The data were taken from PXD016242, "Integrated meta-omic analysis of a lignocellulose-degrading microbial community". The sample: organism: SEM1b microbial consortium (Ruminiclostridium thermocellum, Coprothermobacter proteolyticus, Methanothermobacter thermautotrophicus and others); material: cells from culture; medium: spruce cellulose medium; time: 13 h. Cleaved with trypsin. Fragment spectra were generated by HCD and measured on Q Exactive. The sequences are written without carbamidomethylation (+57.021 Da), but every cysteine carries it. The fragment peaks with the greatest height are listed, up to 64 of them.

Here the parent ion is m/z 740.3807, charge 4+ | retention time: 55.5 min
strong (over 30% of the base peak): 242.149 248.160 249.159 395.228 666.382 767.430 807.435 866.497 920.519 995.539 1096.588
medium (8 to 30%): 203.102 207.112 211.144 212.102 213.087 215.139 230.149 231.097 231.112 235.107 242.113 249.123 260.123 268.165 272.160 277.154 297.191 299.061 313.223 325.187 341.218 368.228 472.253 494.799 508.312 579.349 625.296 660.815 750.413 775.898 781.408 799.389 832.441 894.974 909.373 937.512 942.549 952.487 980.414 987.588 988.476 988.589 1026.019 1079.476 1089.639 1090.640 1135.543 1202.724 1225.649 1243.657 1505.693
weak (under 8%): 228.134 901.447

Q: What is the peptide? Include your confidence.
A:
  AVAVMDKADSFNAAGGPLFTEVTSALFTK (0.99)

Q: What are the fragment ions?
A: int TE-CO = 203.102; int SF-CO = 207.112; int PL = 211.144; int GGP = 212.102; int TE-H2O = 213.087; y2-H2O = 230.149; int TE = 231.097; int FT-H2O = 231.112; int SF = 235.107; int TSA-H2O = 242.113; b3 = 242.149; y2 = 248.160; int FT = 249.123; int TSA = 260.123; int GPL = 268.165; int SAL = 272.160; a4 = 313.223; int GGPL = 325.187; b4 = 341.218; y3 = 395.228; y4 = 508.312; y5 = 579.349; b12++ = 625.296; b13++ = 660.815; y6 = 666.382; y7 = 767.430; y8 = 866.497; b9 = 901.447; b10 = 988.476; y9 = 995.539; y10 = 1096.588; b11 = 1135.543; y11-H2O = 1225.649; y11 = 1243.657; b16 = 1505.693